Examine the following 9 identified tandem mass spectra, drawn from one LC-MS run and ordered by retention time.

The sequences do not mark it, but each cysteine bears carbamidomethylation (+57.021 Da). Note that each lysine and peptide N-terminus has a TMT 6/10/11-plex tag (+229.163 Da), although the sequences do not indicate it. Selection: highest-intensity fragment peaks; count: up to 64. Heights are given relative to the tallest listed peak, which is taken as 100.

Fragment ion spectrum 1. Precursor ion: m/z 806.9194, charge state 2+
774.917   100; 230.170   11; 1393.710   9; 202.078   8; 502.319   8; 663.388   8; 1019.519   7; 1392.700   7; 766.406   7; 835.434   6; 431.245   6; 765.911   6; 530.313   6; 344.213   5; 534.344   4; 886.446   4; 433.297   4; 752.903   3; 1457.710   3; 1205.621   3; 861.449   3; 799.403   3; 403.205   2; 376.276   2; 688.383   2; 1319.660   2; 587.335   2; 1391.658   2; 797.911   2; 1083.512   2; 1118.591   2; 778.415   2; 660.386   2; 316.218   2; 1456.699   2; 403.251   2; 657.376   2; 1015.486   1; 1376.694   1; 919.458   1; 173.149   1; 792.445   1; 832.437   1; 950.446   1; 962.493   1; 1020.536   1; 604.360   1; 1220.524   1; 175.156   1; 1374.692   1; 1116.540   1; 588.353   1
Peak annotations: 376.276 (y1 +K); 433.297 (y2 +G); 534.344 (y3 +T); 663.388 (y4 +E); 778.415 (y5 +D); 1083.512 (y8 +GTM[+15.9949]); 344.213 (b1 +N); 431.245 (b2 +S); 530.313 (b3 +V); 587.335 (b4 +G); 688.383 (b5 +T); 950.446 (b7 +M[+15.9949]D); 861.449 (y6-CH4SO); 962.493 (y7-CH4SO); 1019.519 (y8-CH4SO); 1118.591 (y9-CH4SO); 1205.621 (y10-CH4SO); 886.446 (b7-CH4SO); 1015.486 (b8-CH4SO); 1116.540 (b9-CH4SO); 1220.524 (b10-NH3); 316.218 (a1); 403.251 (a2); 502.319 (a3); 660.386 (a5); 774.917 (precursor-CH4SO++); 797.911 (precursor-H2O++); 230.170 (cleaved tag)
Call: NSVGTM[+15.9949]DETGK
ID confidence: 99%
Mods: oxidation on M6; Matched intensity: 72%; Backbone bonds with an ion: 10 of 10

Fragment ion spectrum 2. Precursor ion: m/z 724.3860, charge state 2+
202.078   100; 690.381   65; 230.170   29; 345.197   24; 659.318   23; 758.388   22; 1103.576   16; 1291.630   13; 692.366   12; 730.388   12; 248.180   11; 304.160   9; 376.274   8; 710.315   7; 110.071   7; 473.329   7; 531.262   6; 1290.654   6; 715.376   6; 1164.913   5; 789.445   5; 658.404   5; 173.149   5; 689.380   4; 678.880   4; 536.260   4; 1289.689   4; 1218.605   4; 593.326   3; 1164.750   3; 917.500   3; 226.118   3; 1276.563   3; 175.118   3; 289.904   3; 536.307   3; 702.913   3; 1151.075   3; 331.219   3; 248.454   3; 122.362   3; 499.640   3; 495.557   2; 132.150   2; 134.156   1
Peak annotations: 376.274 (y1 +K); 536.307 (y2 +C); 593.326 (y3 +G); 690.381 (y4 +P); 789.445 (y5 +V); 917.500 (y6 +Q); 1103.576 (y8 +GE); 345.197 (b1 +D); 531.262 (b3 +GE); 659.318 (b4 +Q); 758.388 (b5 +V); 715.376 (precursor-H2O++); 230.170 (cleaved tag)
Call: DGEQVPGCK
ID confidence: 99%
Mods: only the fixed ones; Matched intensity: 46%; Backbone bonds with an ion: 7 of 8

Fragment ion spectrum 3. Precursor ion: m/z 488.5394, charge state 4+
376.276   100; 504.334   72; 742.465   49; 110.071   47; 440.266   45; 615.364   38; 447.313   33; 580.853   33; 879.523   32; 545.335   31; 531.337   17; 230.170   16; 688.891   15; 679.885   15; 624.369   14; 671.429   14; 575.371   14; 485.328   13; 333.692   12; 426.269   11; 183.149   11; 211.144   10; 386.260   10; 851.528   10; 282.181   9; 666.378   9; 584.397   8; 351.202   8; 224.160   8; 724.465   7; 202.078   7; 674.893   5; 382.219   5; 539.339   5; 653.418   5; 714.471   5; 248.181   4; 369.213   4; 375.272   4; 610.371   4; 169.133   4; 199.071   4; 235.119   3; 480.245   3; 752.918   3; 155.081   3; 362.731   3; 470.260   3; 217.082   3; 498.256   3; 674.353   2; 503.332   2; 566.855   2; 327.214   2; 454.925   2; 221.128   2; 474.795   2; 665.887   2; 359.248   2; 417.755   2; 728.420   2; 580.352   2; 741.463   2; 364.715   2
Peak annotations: 376.276 (y1 +K); 447.313 (y2 +A); 224.160 (y2++); 504.334 (y3 +G); 575.371 (y4 +A); 386.260 (b2 +GV); 485.328 (b3 +V); 584.397 (b4 +V); 671.429 (b5 +S); 742.465 (b6 +A); 879.523 (b7 +H); 440.266 (b7++); 545.335 (b9++ +PL); 580.853 (b10++ +A); 624.369 (b11++ +S); 688.891 (b12++ +E); 752.918 (b14++ +AG); 359.248 (y1-NH3); 653.418 (b5-H2O); 615.364 (b11-H2O++); 679.885 (b12-H2O++); 714.471 (a6); 851.528 (a7); 183.149 (int. PL-CO); 199.071 (int. SE-H2O); 211.144 (int. PL); 217.082 (int. SE); 235.119 (int. HP); 282.181 (int. PLA); 369.213 (int. PLAS); 498.256 (int. PLASE); 110.071 (imm. H); 230.170 (cleaved tag)
Call: GVVVSAHPLASEAGAK
ID confidence: 99%
Mods: only the fixed ones; Matched intensity: 83%; Backbone bonds with an ion: 13 of 15

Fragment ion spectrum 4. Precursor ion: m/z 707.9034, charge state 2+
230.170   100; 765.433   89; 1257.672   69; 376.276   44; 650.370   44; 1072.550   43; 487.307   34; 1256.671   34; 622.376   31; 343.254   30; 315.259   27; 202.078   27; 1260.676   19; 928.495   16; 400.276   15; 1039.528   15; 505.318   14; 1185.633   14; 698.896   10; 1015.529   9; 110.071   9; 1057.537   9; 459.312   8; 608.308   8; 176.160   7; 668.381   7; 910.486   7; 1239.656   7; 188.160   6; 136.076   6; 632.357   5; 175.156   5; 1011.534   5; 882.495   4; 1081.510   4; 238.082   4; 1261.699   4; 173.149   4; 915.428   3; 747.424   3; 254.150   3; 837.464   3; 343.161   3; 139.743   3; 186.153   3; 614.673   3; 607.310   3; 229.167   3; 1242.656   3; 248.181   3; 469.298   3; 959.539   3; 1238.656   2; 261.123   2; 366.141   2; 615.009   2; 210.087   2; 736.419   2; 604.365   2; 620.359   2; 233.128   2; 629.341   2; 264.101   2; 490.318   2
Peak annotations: 376.276 (y1 +K); 505.318 (y2 +E); 668.381 (y3 +Y); 765.433 (y4 +P); 928.495 (y5 +Y); 1015.529 (y6 +S); 1072.550 (y7 +G); 343.254 (b1 +I); 400.276 (b2 +G); 487.307 (b3 +S); 650.370 (b4 +Y); 747.424 (b5 +P); 910.486 (b6 +Y); 1039.528 (b7 +E); 469.298 (b3-H2O); 632.357 (b4-H2O); 315.259 (a1); 459.312 (a3); 622.376 (a4); 882.495 (a6); 1011.534 (a7); 698.896 (precursor-H2O++); 233.128 (int. YP-CO); 261.123 (int. YP); 136.076 (imm. Y); 230.170 (cleaved tag)
Call: IGSYPYEK
ID confidence: 99%
Mods: only the fixed ones; Matched intensity: 67%; Backbone bonds with an ion: 7 of 7

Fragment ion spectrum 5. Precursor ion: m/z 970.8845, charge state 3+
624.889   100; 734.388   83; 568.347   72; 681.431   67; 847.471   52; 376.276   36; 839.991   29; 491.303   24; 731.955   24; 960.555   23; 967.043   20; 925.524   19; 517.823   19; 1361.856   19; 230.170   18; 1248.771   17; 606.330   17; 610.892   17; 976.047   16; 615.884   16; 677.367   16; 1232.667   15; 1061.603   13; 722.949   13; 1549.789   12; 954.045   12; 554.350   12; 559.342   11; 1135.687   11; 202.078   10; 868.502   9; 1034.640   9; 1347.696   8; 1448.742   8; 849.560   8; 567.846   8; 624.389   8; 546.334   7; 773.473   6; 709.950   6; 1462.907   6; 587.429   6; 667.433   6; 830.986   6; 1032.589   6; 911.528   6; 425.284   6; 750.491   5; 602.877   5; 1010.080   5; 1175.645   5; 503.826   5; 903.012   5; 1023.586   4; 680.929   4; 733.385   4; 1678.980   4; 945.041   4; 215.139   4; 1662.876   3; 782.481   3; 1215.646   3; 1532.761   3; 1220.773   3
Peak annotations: 376.276 (y1 +K); 491.303 (y2 +D); 606.330 (y3 +D); 677.367 (y4 +A); 734.388 (y5 +G); 847.471 (y6 +L); 960.555 (y7 +L); 1061.603 (y8 +T); 1175.645 (y9 +N); 1232.667 (y10 +G); 1347.696 (y11 +D); 1448.742 (y12 +T); 1549.789 (y13 +T); 1662.876 (y14 +I); 587.429 (b1 +K); 750.491 (b2 +Y); 849.560 (b3 +V); 425.284 (b3++); 1034.640 (b5 +GQ); 517.823 (b5++); 1135.687 (b6 +T); 568.347 (b6++); 1248.771 (b7 +L); 624.889 (b7++); 1361.856 (b8 +I); 681.431 (b8++); 1462.907 (b9 +T); 731.955 (b9++); 782.481 (b10++ +T); 1678.980 (b11 +D); 839.991 (b11++); 868.502 (b12++ +G); 925.524 (b13++ +N); 976.047 (b14++ +T); 1032.589 (b15++ +L); 1215.646 (y10-NH3); 1532.761 (y13-NH3); 559.342 (b6-H2O++); 615.884 (b7-H2O++); 722.949 (b9-H2O++); 773.473 (b10-H2O++); 830.986 (b11-H2O++); 967.043 (b14-H2O++); 1023.586 (b15-H2O++); 1220.773 (a7); 215.139 (int. TL); 230.170 (cleaved tag)
Call: KYVGQTLITTDGNTLLGADDK
ID confidence: 99%
Mods: only the fixed ones; Matched intensity: 88%; Backbone bonds with an ion: 19 of 20

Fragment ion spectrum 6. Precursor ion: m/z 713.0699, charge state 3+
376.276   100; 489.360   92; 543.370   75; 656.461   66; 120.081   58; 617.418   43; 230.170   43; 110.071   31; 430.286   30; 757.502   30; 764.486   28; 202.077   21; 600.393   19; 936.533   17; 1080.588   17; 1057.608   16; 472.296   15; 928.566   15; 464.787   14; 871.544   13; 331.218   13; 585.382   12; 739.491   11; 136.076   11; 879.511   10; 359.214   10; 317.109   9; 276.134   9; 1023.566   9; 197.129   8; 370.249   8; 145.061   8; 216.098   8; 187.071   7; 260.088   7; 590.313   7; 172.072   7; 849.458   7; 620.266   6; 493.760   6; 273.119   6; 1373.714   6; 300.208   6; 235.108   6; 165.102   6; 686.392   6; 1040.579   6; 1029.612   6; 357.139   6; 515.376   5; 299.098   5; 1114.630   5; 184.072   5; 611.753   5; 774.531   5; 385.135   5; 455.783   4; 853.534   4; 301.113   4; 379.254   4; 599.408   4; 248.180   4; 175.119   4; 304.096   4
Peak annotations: 376.276 (y1 +K); 489.360 (y2 +L); 617.418 (y3 +Q); 764.486 (y4 +F); 879.511 (y5 +D); 936.533 (y6 +G); 1023.566 (y7 +S); 1080.588 (y8 +G); 331.218 (b1 +T); 430.286 (b2 +V); 543.370 (b3 +L); 757.502 (b5 +LT); 871.544 (b6 +N); 928.566 (b7 +G); 1057.608 (b8 +E); 1114.630 (b9 +G); 1373.714 (b12 +SGD); 599.408 (y3-H2O); 600.393 (y3-NH3); 739.491 (b5-H2O); 853.534 (b6-H2O); 1040.579 (b8-NH3); 515.376 (a3); 1029.612 (a8); 145.061 (int. GS); 172.072 (int. NG); 187.071 (int. GE); 216.098 (int. TN); 260.088 (int. SGD); 273.119 (int. TNG); 276.134 (int. FQ); 301.113 (int. NGE); 317.109 (int. GSGD); 120.081 (imm. F); 230.170 (cleaved tag)
Call: TVLLTNGEGSGDFQLK
ID confidence: 99%
Mods: only the fixed ones; Matched intensity: 71%; Backbone bonds with an ion: 14 of 15

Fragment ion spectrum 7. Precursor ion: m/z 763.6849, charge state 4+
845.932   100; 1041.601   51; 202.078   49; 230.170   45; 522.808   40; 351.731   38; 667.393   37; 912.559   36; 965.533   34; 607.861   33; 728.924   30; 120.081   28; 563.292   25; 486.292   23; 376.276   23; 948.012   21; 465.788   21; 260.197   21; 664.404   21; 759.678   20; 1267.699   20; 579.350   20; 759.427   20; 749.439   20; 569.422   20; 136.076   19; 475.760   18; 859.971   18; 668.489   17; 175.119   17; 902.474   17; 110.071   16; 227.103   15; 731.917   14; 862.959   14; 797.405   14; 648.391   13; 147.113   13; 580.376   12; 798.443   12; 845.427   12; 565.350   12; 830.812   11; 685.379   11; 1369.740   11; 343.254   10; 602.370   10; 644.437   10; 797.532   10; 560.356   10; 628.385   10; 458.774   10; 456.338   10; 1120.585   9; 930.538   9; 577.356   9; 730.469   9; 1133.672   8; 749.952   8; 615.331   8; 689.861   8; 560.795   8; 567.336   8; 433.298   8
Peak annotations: 175.119 (y1 +R); 563.292 (y5); 1133.672 (y8 +NVK); 567.336 (y8++); 667.393 (y10++ +TV); 798.443 (y12++ +FD); 862.959 (y13++ +E); 948.012 (y15++ +GL); 351.731 (b2++ +KD); 465.788 (b4++ +VE); 522.808 (b5++ +N); 579.350 (b6++ +L); 607.861 (b7++ +G); 664.404 (b8++ +L); 728.924 (b9++ +E); 859.971 (b11++ +FD); 912.559 (b4-H2O); 759.427 (precursor-NH3++++); 120.081 (imm. F); 136.076 (imm. Y); 230.170 (cleaved tag); 759.678 (precursor-NH3++++ M+1)
Call: KDVENLGLEFDTVNVKPGYAR
ID confidence: 99%
Mods: only the fixed ones; Matched intensity: 42%; Backbone bonds with an ion: 11 of 20

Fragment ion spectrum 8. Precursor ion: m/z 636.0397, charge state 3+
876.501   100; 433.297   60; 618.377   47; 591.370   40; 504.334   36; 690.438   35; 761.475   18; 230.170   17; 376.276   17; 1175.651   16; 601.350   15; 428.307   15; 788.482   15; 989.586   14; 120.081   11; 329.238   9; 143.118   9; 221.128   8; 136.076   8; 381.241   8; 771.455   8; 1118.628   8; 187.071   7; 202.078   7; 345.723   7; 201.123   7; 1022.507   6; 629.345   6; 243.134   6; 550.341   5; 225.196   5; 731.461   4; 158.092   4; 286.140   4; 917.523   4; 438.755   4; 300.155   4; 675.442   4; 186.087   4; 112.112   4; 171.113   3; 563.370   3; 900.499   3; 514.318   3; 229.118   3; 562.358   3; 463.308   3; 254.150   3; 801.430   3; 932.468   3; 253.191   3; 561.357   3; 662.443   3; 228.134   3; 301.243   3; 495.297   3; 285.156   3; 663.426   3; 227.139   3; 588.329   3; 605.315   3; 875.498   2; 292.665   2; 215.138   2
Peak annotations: 376.276 (y1 +K); 433.297 (y2 +G); 504.334 (y3 +A); 618.377 (y4 +N); 731.461 (y5 +L); 788.482 (y6 +G); 917.523 (y7 +E); 329.238 (b1 +V); 428.307 (b2 +V); 591.370 (b3 +Y); 690.438 (b4 +V); 761.475 (b5 +A); 876.501 (b6 +D); 989.586 (b7 +L); 1118.628 (b8 +E); 1175.651 (b9 +G); 601.350 (y4-NH3); 771.455 (y6-NH3); 900.499 (y7-NH3); 301.243 (a1); 563.370 (a3); 662.443 (a4); 143.118 (int. VA-CO); 158.092 (int. NA-CO); 171.113 (int. VA); 186.087 (int. NA); 187.071 (int. AD); 201.123 (int. DL-CO); 215.138 (int. LE-CO); 228.134 (int. LN); 229.118 (int. DL); 243.134 (int. LE); 285.156 (int. GLN); 286.140 (int. VAD); 300.155 (int. ADL); 136.076 (imm. Y); 230.170 (cleaved tag)
Call: VVYVADLEGLNAGK
ID confidence: 99%
Mods: only the fixed ones; Matched intensity: 83%; Backbone bonds with an ion: 13 of 13

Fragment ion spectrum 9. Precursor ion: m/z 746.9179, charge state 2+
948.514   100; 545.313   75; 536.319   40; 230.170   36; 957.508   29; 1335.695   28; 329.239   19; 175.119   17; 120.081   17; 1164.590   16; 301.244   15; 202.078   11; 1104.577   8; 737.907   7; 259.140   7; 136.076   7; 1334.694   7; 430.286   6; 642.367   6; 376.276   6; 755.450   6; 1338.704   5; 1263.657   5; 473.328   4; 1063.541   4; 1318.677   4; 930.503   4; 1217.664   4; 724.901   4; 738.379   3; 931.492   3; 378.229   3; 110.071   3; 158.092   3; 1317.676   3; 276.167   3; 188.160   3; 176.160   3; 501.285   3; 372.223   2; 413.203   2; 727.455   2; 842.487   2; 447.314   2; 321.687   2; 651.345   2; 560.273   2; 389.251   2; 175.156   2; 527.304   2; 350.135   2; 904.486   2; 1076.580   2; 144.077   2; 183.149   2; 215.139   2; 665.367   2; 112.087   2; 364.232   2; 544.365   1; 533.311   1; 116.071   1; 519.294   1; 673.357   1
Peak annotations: 175.119 (y1 +R); 276.167 (y2 +T); 389.251 (y3 +L); 536.319 (y4 +F); 651.345 (y5 +D); 738.379 (y6 +S); 948.514 (y8 +PI); 1063.541 (y9 +D); 1164.590 (y10 +T); 329.239 (b1 +V); 430.286 (b2 +T); 545.313 (b3 +D); 642.367 (b4 +P); 755.450 (b5 +I); 842.487 (b6 +S); 957.508 (b7 +D); 1104.577 (b8 +F); 1217.664 (b9 +L); 158.092 (y1-NH3); 259.140 (y2-NH3); 372.223 (y3-NH3); 519.294 (y4-NH3); 930.503 (y8-H2O); 931.492 (y8-NH3); 527.304 (b3-H2O); 301.244 (a1); 727.455 (a5); 1076.580 (a8); 737.907 (precursor-H2O++); 215.139 (int. LT); 350.135 (int. SDF); 413.203 (int. DPIS); 560.273 (int. PISDF); 673.357 (int. PISDFL); 112.087 (imm. R-NH3); 120.081 (imm. F); 230.170 (cleaved tag)
Call: VTDPISDFLTR
ID confidence: 90%
Mods: only the fixed ones; Matched intensity: 80%; Backbone bonds with an ion: 10 of 10

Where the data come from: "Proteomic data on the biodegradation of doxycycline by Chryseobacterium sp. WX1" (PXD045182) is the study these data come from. The analysed material came from Chryseobacterium sp. P567. Sample details: strain: WX1; material: cells; time: 24 h; medium: doxycycline degradation medium. Protein digestion was performed with trypsin. Peptides were fragmented with HCD and the spectra were recorded on Orbitrap Exploris 480.